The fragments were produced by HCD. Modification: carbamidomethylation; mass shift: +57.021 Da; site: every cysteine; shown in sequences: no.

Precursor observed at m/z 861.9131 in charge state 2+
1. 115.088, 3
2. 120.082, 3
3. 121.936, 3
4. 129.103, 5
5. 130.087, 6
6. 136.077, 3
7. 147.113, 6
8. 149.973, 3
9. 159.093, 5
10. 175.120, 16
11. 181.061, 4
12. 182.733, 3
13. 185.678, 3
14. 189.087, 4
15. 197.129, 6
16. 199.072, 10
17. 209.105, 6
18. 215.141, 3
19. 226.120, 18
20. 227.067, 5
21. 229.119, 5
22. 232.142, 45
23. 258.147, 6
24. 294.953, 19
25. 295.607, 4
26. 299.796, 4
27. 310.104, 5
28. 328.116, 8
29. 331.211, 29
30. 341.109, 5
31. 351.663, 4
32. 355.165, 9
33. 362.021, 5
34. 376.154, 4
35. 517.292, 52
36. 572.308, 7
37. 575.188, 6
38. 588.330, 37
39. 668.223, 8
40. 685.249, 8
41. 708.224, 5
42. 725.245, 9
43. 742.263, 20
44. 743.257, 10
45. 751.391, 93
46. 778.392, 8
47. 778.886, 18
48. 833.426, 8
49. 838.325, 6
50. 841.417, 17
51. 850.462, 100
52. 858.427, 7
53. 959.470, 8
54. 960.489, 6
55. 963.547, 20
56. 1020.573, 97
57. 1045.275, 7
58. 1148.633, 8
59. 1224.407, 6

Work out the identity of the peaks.
y1+ +R	175.120
y2+ +G	232.142
y3+ +V	331.211
y4+ +W	517.292
y5+ +A	588.330
y6+ +Y	751.391
y7+ +V	850.462
y8+ +I	963.547
y9+ +G	1020.573
y10+ +Q	1148.633
b2-H2O+	199.072
b3-H2O+	328.116
b6-H2O+	685.249
b7-H2O+	742.263
b7-NH3+	743.257
a2+	189.087
imm. Y	136.077
imm. W	159.093

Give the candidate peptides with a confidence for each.
- ESEDNQGIVYAWVGR (99%)

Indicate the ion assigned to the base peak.
What appears at m/z 850.462 is y7+, namely the last 7 residues (VYAWVGR), charge 1+.

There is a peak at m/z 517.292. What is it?
m/z 517.292: y4+, the last 4 residues (WVGR), charge 1+.